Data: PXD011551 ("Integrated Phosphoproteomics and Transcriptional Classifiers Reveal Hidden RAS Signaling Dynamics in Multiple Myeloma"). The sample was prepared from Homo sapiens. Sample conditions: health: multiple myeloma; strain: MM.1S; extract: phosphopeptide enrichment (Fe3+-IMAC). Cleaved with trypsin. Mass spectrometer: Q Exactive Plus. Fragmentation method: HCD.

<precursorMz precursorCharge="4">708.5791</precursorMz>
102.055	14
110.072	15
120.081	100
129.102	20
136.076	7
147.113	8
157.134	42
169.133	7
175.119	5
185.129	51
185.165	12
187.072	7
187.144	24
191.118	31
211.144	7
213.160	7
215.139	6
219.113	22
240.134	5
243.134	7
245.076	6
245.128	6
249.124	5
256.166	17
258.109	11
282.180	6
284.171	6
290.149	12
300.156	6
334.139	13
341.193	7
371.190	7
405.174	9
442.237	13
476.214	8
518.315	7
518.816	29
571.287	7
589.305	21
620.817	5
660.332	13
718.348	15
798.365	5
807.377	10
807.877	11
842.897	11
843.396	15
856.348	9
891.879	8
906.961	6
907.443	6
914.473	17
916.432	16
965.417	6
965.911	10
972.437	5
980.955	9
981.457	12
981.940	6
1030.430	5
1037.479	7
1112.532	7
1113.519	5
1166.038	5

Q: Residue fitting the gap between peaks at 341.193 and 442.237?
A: For a gap of 101.044, the match is threonine (T), with residue mass 101.048.

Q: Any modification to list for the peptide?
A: Yes. Modification list: phosphorylation on S17.

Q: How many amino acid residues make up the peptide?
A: A total of 25 residues.

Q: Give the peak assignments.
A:
147.113	y1
284.171	y2
341.193	y3
442.237	y4
718.348	y6
914.473	y8
891.879	y15^2
965.417	y16^2
185.129	b2
256.166	b3
589.305	b6
660.332	b7
129.102	y1-18
1112.532	y10-98
620.817	y11-98^2
807.377	y14-98^2
842.897	y15-98^2
916.432	y16-98^2
980.955	y17-98^2
1037.479	y18-98^2
1166.038	y21-98^2
571.287	b6-18
157.134	a2
187.072	AD internal
191.118	AF-28 internal
215.139	LE-28 internal
219.113	AF internal
243.134	LE internal
245.076	DE internal
249.124	FT internal
258.109	ADA internal
290.149	AAF internal
300.156	DAL internal
334.139	FAD internal
371.190	ADAL internal
405.174	AFAD internal
102.055	Imm-E
110.072	Imm-H
120.081	Imm-F
807.877	y14-98^2 M+1
843.396	y15-98^2 M+1
965.911	y16^2 M+1
981.457	y17-98^2 M+1

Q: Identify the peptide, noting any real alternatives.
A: LAAFADALEFADEEKES(ph)PVEFTGHK (almost certain)

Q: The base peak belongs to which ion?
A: Assignment for m/z 120.081: Imm-F, i.e. the immonium ion of phenylalanine.